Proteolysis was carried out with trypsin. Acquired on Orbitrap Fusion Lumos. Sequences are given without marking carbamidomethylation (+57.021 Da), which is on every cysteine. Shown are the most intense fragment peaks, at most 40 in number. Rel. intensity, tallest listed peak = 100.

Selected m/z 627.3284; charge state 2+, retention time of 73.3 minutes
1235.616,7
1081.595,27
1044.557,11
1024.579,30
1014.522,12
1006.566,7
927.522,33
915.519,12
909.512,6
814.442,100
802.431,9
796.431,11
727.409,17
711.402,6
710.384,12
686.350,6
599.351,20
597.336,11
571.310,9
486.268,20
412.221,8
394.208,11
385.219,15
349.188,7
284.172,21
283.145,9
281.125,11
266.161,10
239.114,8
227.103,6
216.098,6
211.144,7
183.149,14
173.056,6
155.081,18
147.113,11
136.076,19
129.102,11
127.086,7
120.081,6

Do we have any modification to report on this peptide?
No modification to report.

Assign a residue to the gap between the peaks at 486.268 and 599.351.
They sit 113.083 apart, and that matches leucine or isoleucine (L/I) (residue mass 113.084).

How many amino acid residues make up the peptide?
12 residues.

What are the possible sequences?
* GDGPLSQLTTHK | 99%

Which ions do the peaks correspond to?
[(127.09, "int(GP-CO)"), (129.10, "y(1)-H2O"), (147.11, "y(1)"), (155.08, "int(GP)"), (173.06, "b(2)"), (183.15, "int(PL-CO)"), (211.14, "int(PL)"), (216.10, "int(SQ)"), (239.11, "int(TH)"), (266.16, "y(2)-H2O"), (284.17, "y(2)"), (385.22, "y(3)"), (486.27, "y(4)"), (599.35, "y(5)"), (710.38, "y(6)-NH3"), (727.41, "y(6)"), (796.43, "y(7)-H2O"), (814.44, "y(7)"), (909.51, "y(8)-H2O"), (927.52, "y(8)"), (1006.57, "y(9)-H2O"), (1024.58, "y(9)"), (1081.60, "y(10)")]